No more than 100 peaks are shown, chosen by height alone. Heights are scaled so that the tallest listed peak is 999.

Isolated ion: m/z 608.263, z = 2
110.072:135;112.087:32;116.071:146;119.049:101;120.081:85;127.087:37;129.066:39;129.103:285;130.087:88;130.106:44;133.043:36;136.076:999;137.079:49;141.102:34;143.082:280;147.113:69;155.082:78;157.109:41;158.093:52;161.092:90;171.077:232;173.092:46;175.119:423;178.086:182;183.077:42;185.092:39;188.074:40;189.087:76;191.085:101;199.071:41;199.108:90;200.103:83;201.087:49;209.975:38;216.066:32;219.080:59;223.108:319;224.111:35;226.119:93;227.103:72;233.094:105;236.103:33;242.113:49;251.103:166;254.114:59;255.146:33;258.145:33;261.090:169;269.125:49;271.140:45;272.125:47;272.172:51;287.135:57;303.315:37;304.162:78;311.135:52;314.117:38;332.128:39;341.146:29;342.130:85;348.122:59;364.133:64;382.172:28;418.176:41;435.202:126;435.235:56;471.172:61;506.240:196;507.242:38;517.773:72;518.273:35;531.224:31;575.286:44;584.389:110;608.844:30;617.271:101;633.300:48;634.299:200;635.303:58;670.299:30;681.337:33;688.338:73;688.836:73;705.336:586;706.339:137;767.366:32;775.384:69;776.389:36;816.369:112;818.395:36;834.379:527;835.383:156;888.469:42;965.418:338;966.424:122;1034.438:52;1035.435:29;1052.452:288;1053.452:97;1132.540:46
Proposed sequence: YSMEAQAMER [very high, 99%]
Modified residues: none
Chemical formula: C49H78N14O18S2
Theoretical neutral mass: 1214.5060 Da
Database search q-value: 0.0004
Species: Mus musculus
Interpreted peaks: 175.119 = y1, 304.162 = y2, 435.202 = y3, 506.240 = y4, 634.299 = y5, 705.336 = y6, 834.379 = y7, 965.418 = y8, 1052.452 = y9, 251.103 = b2, 157.109 = y1-H2O, 158.093 = y1-NH3, 287.135 = y2-NH3, 418.176 = y3-NH3, 617.271 = y5-NH3, 816.369 = y7-H2O, 1034.438 = y9-H2O, 233.094 = b2-H2O, 364.133 = b3-H2O, 223.108 = a2, 173.092 = int EA-CO, 183.077 = int EA-H2O, 191.085 = int SM-CO, 200.103 = int AQ, 201.087 = int EA, 219.080 = int SM, 261.090 = int ME, 271.140 = int AQA, 314.117 = int MEA-H2O, 332.128 = int MEA, 348.122 = int SME, 112.087 = immonium R-NH3, 136.076 = immonium Y, 137.079 = immonium Y M+1, 224.111 = a2 M+1, 507.242 = y4 M+1, 635.303 = y5 M+1, 706.339 = y6 M+1, 835.383 = y7 M+1, 966.424 = y8 M+1, 1035.435 = y9-H2O M+1, 1053.452 = y9 M+1

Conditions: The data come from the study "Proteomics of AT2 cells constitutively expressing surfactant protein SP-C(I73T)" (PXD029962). Sample: Mus musculus. The sample: strain: C57BL/6J; material: isolated lung alveolar type 2 cells; genotype: wild type (WT/CreERT). The protein sample was treated with trypsin for digestion. Instrument and fragmentation method: Q Exactive HF, HCD.